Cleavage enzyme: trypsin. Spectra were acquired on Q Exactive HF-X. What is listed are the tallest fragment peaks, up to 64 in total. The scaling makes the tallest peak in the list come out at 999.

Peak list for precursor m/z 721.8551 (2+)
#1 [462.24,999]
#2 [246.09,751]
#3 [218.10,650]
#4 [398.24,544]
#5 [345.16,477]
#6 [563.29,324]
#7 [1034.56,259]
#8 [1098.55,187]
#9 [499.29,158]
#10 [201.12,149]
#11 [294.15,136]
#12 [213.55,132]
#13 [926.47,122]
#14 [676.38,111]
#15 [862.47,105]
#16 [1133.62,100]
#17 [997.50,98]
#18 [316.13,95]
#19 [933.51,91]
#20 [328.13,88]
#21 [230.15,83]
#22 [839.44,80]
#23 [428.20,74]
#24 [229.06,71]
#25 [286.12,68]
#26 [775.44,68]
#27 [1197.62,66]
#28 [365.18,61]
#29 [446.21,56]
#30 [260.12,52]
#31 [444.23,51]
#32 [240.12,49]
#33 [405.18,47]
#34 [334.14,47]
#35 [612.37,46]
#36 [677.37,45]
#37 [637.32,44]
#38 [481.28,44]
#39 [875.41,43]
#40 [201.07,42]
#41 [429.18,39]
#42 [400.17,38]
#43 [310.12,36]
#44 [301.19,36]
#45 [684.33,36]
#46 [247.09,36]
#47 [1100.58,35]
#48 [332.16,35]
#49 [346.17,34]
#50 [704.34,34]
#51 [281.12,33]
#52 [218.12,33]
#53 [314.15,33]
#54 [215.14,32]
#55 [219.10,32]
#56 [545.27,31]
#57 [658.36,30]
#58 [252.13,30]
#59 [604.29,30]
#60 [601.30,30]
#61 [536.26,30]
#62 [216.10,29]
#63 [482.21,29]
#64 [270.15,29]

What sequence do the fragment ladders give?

Precursor: m/z 721.8551; charge: 2+; neutral mass: 1441.696 Da.

y ladder from the C-terminus, baseline water + proton = 19.018:
y2 294.15: +275.13 = perhaps F + Q, or K + M(+15.99) (order unknown)
y3 365.18: +71.03 = A
y4 462.24: +97.06 = P
y5 563.29: +101.05 = T
y6 676.38: +113.09 = L/I
y7 839.44: +163.06 = Y
y8 926.47: +87.03 = S
y9 997.50: +71.03 = A
y10 1098.55: +101.05 = T
y11 1197.62: +99.07 = V
From the final y ion to the full peptide (MH+): 245.08 = perhaps M + N (order unknown)

b series, N-terminal end first, starting from the mass of a proton (1.007):
b2 246.09: +245.08 = perhaps M + N (order unknown)
b3 345.16: +99.07 = V
b4 446.21: +101.05 = T

That gives (245.08 Da)VTASYLTPA(275.13 Da); these steps do not settle the rest. Each L may be isoleucine.

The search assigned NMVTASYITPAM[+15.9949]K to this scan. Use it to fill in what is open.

245.08: NM, 245.083 by calculation
275.13: M[+15.9949]K, 275.130 by calculation
Its calculated mass is 1441.695 Da, and the precursor gives 1441.696.

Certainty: 98%
Peak labels:
462.24,y4
246.09,b2
218.10,a2
398.24,y4-CH4SO
345.16,b3
563.29,y5
1034.56,y10-CH4SO
1098.55,y10
499.29,y5-CH4SO
294.15,y2
926.47,y8
676.38,y6
862.47,y8-CH4SO
1133.62,y11-CH4SO
997.50,y9
933.51,y9-CH4SO
328.13,b3-NH3
230.15,y2-CH4SO
839.44,y7
428.20,b4-H2O
229.06,b2-NH3
775.44,y7-CH4SO
1197.62,y11
365.18,y3
446.21,b4
444.23,y4-H2O
612.37,y6-CH4SO
429.18,b4-NH3
301.19,y3-CH4SO
215.14,internal IT
545.27,y5-H2O
658.36,y6-H2O